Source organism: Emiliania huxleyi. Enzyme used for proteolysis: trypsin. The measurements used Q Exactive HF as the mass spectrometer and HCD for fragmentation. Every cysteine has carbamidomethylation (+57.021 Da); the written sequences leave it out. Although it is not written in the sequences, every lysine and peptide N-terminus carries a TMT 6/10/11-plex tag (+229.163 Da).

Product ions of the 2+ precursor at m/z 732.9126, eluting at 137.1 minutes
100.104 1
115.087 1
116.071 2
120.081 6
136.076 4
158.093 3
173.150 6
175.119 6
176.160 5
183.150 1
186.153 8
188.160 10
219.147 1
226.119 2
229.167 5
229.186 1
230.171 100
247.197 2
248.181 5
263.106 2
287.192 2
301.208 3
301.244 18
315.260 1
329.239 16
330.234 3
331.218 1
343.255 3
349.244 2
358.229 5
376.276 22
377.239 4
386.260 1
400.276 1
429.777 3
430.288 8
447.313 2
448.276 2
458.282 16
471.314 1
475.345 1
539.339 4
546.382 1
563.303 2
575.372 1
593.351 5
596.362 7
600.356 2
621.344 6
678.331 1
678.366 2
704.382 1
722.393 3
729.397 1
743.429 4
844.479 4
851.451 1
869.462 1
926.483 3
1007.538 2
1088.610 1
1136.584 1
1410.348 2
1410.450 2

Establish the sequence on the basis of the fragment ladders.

Precursor at m/z 732.9126 and 2+, hence neutral mass 1463.811 Da.

y ladder from the C-terminus, baseline water + proton = 19.018:
y1 376.276: +357.258 = K(+229.16)
y2 539.339: +163.063 = Y
y3 596.362: +57.023 = G
y4 743.429: +147.067 = F
y5 844.479: +101.050 = T
y6 1007.538: +163.059 = Y
y7 1136.584: +129.046 = E
From the final y ion to the whole peptide (MH+): 328.23 = V with the terminal +229.16

b ladder, read from the N-terminal end, beginning with a proton (1.007):
b1 329.239: +328.232 = V with the terminal +229.16
b2 458.282: +129.043 = E
b3 621.344: +163.062 = Y
b4 722.393: +101.049 = T
b5 869.462: +147.069 = F
b6 926.483: +57.021 = G
Difference between MH+ less water and the last b ion: 520.32 = maybe K(+229.16) + Y; order not shown

The match is VEYTFGYK (calculated mass 1463.807 Da).

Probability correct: 0.99
Interpreted peaks: 120.08: imm(F) | 136.08: imm(Y) | 230.17: intact tag | 301.24: a1 | 329.24: b1 | 376.28: y1 | 430.29: a2 | 458.28: b2 | 539.34: y2 | 593.35: a3 | 596.36: y3 | 621.34: b3 | 704.38: b4-H2O | 722.39: b4 | 743.43: y4 | 844.48: y5 | 851.45: b5-H2O | 869.46: b5 | 926.48: b6 | 1007.54: y6 | 1136.58: y7